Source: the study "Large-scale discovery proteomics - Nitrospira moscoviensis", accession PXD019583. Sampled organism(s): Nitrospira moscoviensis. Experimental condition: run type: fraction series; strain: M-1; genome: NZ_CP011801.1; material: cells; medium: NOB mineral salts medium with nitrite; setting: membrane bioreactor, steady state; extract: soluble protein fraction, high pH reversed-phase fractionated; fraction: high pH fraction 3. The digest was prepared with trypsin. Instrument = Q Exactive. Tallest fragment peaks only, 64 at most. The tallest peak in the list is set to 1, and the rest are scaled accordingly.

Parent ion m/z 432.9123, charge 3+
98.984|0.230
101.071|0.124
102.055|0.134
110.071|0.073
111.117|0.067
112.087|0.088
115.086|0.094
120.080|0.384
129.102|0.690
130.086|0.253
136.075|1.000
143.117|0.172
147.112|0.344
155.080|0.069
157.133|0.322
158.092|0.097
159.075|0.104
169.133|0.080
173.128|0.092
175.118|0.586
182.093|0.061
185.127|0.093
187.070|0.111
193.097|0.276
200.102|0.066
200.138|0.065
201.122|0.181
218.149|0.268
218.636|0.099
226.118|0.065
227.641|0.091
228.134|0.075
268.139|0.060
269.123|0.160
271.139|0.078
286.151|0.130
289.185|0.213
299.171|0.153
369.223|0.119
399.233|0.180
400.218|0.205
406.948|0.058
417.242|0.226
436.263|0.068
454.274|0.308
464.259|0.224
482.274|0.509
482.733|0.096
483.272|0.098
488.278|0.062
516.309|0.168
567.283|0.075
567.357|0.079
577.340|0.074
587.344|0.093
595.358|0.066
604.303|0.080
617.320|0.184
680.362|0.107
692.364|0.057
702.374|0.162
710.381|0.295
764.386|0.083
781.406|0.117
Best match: ERPVLDAVQAAK (high, 99%)
Modified residues: none; Monoisotopic mass: 1295.7197 Da; Explained intensity: 52%; Bond coverage: 9 of 11; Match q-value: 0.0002; Organism: Nitrospira moscoviensis
Peak identities:
m/z 101.071: immonium Q
m/z 102.055: a1
m/z 112.087: immonium R-NH3
m/z 129.102: y1-H2O
m/z 130.086: y1-NH3
m/z 147.112: y1
m/z 200.138: y2-H2O
m/z 201.122: y2-NH3
m/z 218.149: y2
m/z 268.139: b2-H2O
m/z 269.123: b2-NH3
m/z 271.139: int QAA
m/z 286.151: b2
m/z 289.185: y3
m/z 299.171: int AVQ
m/z 399.233: y8-H2O++
m/z 400.218: y4-NH3
m/z 417.242: y4
m/z 454.274: a4
m/z 464.259: b4-H2O
m/z 482.274: b4
m/z 516.309: y5
m/z 567.357: a5
m/z 577.340: b5-H2O
m/z 587.344: y6
m/z 595.358: b5
m/z 692.364: b6-H2O
m/z 702.374: y7
m/z 710.381: b6
m/z 764.386: b7-NH3
m/z 781.406: b7